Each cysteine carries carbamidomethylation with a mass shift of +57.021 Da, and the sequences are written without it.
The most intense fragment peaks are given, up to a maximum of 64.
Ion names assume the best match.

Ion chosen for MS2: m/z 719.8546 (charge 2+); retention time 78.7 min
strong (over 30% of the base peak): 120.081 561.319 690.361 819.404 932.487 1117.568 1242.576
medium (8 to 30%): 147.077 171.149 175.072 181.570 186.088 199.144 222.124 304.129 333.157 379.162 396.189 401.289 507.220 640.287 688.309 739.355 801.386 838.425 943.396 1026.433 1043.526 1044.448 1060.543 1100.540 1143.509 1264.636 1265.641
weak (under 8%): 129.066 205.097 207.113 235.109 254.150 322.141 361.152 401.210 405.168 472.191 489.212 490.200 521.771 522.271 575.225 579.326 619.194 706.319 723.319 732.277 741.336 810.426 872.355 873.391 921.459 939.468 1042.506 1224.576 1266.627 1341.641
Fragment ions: 401.289 = y3 +RIL; 561.319 = y4 +C; 690.361 = y5 +E; 819.404 = y6 +E; 932.487 = y7 +I; 1060.543 = y8 +Q; 1117.568 = y9 +G; 1264.636 = y10 +F; 175.072 = b2 +SS; 322.141 = b3 +F; 379.162 = b4 +G; 507.220 = b5 +Q; 801.386 = y6-H2O; 1043.526 = y8-NH3; 521.771 = y8-H2O²⁺; 1100.540 = y9-NH3; 304.129 = b3-H2O; 361.152 = b4-H2O; 489.212 = b5-H2O; 147.077 = a2; 186.088 = int. GQ; 205.097 = int. FG; 207.113 = int. SF-CO; 235.109 = int. SF; 333.157 = int. FGQ; 575.225 = int. EECR; 120.081 = imm(F); 522.271 = y8-H2O²⁺ isotope; 1265.641 = y10 isotope
Suggested sequence: SSFGQIEECRIL
Certainty: confident
Precursor error: +1.7 ppm
Cleavages seen: 8 of 11
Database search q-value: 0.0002
Residues the ladder does not order: R10-L12

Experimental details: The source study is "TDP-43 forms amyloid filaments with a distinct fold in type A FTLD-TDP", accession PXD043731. Origin (species): Homo sapiens. The peptides come from proteins digested with chymotrypsin. Acquired on Orbitrap Eclipse with HCD.